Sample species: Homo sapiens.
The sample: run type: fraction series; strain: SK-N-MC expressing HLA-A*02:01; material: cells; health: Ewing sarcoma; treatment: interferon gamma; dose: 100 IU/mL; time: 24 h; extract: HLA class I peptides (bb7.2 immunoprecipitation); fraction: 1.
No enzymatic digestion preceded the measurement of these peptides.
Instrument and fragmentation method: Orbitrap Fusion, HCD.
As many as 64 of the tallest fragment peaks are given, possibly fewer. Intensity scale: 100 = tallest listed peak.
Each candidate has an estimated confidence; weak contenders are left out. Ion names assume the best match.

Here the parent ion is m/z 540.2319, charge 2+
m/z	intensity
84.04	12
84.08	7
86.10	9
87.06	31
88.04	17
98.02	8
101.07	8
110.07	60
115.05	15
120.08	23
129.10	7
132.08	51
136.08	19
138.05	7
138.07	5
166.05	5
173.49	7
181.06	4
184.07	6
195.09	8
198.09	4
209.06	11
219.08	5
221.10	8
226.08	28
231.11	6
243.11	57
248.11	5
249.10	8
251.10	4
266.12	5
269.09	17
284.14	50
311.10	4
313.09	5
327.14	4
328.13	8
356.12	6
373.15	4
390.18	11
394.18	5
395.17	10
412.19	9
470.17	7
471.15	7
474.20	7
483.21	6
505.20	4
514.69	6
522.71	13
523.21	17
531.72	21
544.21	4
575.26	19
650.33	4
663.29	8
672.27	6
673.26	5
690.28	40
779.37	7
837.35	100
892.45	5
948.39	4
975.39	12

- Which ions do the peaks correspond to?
  284.14 is y3 +HGA, 412.19 is y4 +Q, 575.26 is y5 +Y, 690.28 is y6 +D, 837.35 is y7 +F, 483.21 is y8++ +Q, 243.11 is b2 +NQ, 390.18 is b3 +F, 505.20 is b4 +D, 266.12 is y3-H2O, 394.18 is y4-H2O, 395.17 is y4-NH3, 198.09 is y4-NH3++, 672.27 is y6-H2O, 673.26 is y6-NH3, 948.39 is y8-NH3, 474.20 is y8-H2O++, 226.08 is b2-NH3, 373.15 is b3-NH3, 87.06 is a1, 531.72 is parent-NH3++, 195.09 is HG internal, 544.21 is DYQH internal, 84.04 is Q-NH3 immonium, 88.04 is D immonium, 101.07 is Q immonium, 110.07 is H immonium, 120.08 is F immonium, 136.08 is Y immonium

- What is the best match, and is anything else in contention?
  NQFDYQHGA (firm)

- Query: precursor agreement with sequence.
  The error is +2.2 ppm relative to the theoretical m/z of 540.2307.

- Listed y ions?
  y3, y4, y5, y6, y7 and y8.

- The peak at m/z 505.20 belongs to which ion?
  m/z 505.20 is identified as b4, representing the first 4 residues (NQFD), charge 1+.